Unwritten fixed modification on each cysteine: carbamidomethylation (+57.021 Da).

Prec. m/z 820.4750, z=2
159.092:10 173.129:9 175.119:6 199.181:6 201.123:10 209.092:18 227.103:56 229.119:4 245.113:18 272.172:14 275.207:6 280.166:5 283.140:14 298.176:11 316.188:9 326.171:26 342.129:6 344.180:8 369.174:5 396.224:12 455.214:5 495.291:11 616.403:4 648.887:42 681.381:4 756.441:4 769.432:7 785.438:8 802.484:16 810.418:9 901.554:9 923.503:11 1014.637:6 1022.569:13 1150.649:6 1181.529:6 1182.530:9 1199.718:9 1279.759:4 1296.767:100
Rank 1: [Acetyl]-TTVPGQLVWEIVKK [0.99]
PTMs: acetylation on the N-terminus
Calculated monoisotopic mass: 1638.9345 Da
Intensity explained: 73%
Cleavages seen: 8 of 13
Measured neutral mass: 1638.935 Da
Fragment ions: 159.09: Imm-W | 173.13: internal-TV-CO | 201.12: internal-TV | 227.10: b2-H2O | 245.11: b2 | 275.21: y2 | 280.17: internal-TVP-H2O | 283.14: internal-PGQ | 298.18: internal-TVP | 316.19: a3 | 326.17: b3-H2O | 344.18: b3 | 396.22: internal-PGQL | 495.29: internal-PGQLV | 616.40: y5 | 648.89: y11²⁺ | 802.48: y6 | 901.55: y7 | 1014.64: y8 | 1199.72: y10 | 1296.77: y11

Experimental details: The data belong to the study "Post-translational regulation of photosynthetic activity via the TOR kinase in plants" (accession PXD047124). Taxonomy: Nicotiana benthamiana. Experimental condition: material: leaf; treatment: AZD-8055 (TOR inhibitor); dose: 10 µM. The proteins had been digested by trypsin. Fragmentation: HCD; instrument: Q Exactive.